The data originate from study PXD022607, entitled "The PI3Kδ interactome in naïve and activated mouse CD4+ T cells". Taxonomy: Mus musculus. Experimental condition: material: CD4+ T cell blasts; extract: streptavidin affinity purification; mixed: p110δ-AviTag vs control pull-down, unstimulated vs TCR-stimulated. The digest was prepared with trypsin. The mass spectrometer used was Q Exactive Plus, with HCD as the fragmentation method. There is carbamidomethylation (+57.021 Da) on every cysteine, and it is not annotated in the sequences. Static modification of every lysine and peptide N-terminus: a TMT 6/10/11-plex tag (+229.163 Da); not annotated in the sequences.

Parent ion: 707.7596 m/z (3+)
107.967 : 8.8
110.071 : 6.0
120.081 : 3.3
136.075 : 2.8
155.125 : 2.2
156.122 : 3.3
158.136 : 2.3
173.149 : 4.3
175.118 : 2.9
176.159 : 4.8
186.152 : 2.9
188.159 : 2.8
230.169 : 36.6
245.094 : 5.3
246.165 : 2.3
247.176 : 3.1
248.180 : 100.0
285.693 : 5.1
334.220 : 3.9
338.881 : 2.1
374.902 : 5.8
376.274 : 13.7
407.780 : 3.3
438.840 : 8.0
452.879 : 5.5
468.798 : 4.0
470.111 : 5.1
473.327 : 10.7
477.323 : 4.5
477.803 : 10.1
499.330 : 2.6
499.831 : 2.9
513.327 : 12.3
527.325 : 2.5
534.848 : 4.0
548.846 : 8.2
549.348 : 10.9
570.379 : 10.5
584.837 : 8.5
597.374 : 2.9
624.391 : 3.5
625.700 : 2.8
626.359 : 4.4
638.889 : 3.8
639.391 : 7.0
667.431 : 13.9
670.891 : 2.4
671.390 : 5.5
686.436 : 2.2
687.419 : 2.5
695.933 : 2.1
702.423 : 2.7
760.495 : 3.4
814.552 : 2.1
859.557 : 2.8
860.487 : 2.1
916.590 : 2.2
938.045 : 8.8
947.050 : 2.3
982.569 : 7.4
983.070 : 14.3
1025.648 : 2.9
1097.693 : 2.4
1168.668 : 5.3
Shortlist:
  LKNPNAPM(+15.99)LPPPK isolated at M+1 - moderate, 75%
Neutral mass: 2120.257 Da (M+1 peak)
Explained peaks:
107.967 : 8.8 <?>
110.071 : 6.0 <?>
120.081 : 3.3 <?>
136.075 : 2.8 <?>
155.125 : 2.2 <?>
156.122 : 3.3 <?>
158.136 : 2.3 <?>
173.149 : 4.3 <?>
175.118 : 2.9 <?>
176.159 : 4.8 <?>
186.152 : 2.9 <?>
188.159 : 2.8 <?>
230.169 : 36.6 <cleaved tag>
245.094 : 5.3 <?>
246.165 : 2.3 <?>
247.176 : 3.1 <?>
248.180 : 100.0 <?>
285.693 : 5.1 <y3++>
334.220 : 3.9 <y4++>
338.881 : 2.1 <?>
374.902 : 5.8 <?>
376.274 : 13.7 <y1>
407.780 : 3.3 <b3++>
438.840 : 8.0 <?>
452.879 : 5.5 <?>
468.798 : 4.0 <?>
470.111 : 5.1 <?>
473.327 : 10.7 <y2>
477.323 : 4.5 <?>
477.803 : 10.1 <?>
499.330 : 2.6 <?>
499.831 : 2.9 <?>
513.327 : 12.3 <b5++>
527.325 : 2.5 <?>
534.848 : 4.0 <?>
548.846 : 8.2 <b6++>
549.348 : 10.9 <b6++ isotope>
570.379 : 10.5 <y3>
584.837 : 8.5 <?>
597.374 : 2.9 <b7++>
624.391 : 3.5 <?>
625.700 : 2.8 <?>
626.359 : 4.4 <?>
638.889 : 3.8 <?>
639.391 : 7.0 <?>
667.431 : 13.9 <y4>
670.891 : 2.4 <b8++>
671.390 : 5.5 <b8++ isotope>
686.436 : 2.2 <?>
687.419 : 2.5 <?>
695.933 : 2.1 <?>
702.423 : 2.7 <?>
760.495 : 3.4 <?>
814.552 : 2.1 <b3>
859.557 : 2.8 <?>
860.487 : 2.1 <?>
916.590 : 2.2 <?>
938.045 : 8.8 <?>
947.050 : 2.3 <?>
982.569 : 7.4 <?>
983.070 : 14.3 <?>
1025.648 : 2.9 <b5>
1097.693 : 2.4 <?>
1168.668 : 5.3 <?>